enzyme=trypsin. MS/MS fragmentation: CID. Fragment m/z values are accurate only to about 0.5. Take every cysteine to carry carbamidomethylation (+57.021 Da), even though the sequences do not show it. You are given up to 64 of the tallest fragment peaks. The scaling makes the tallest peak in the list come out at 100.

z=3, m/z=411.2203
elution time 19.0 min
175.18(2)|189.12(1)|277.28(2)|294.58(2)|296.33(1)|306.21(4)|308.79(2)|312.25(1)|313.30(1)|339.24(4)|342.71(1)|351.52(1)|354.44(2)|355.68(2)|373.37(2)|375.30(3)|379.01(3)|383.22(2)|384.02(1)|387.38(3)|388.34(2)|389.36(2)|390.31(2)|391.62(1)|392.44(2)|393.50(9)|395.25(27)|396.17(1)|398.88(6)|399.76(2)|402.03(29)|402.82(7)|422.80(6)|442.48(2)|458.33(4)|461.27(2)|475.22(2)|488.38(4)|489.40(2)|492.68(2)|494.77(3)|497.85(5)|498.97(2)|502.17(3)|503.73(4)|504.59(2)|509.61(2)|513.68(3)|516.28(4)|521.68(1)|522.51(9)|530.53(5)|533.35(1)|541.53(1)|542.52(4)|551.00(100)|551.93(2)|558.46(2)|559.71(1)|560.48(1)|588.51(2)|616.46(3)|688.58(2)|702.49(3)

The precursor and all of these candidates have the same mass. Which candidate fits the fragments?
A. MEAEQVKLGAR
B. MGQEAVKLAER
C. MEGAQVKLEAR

B
Matched b and y ions by option: 4 for A, 10 for B and 7 for C.

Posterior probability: 0.99
What each peak is: 375.30 [y(3)], 393.50 [y(7)^2], 458.33 [y(8)^2], 488.38 [y(4)], 489.40 [y(4) M+1], 522.51 [y(9)^2], 551.00 [y(10)^2]